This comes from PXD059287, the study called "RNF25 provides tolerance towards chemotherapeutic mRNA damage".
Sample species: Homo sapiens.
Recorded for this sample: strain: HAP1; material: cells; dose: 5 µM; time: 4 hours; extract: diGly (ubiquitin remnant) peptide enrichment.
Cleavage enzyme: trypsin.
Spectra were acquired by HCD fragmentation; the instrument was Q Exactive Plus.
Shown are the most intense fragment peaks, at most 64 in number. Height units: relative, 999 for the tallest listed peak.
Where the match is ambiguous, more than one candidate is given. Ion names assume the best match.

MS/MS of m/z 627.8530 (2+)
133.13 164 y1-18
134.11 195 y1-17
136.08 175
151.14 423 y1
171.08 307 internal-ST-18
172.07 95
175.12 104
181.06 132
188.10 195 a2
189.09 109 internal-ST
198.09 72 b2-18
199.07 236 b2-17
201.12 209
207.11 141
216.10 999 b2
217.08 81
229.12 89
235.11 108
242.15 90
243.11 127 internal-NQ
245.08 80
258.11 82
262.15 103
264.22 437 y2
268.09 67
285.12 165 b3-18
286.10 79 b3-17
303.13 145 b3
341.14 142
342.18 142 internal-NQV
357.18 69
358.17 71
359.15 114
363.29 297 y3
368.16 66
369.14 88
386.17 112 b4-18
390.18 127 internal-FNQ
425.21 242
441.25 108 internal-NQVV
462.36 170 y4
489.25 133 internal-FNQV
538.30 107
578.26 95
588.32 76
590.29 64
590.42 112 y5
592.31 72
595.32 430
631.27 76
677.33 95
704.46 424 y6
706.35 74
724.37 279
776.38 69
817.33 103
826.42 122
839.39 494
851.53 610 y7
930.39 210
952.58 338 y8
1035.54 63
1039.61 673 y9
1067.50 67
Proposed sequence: TNSTFNQVVLK[Label:2H(4)] (99%)
PTMs: a SILAC label on K11
Molecular formula: C55H87[2H]4N15O18
Mass error: -0.2 ppm
Bond coverage: 9 of 10
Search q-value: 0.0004
Precursor neutral mass: 1253.691 Da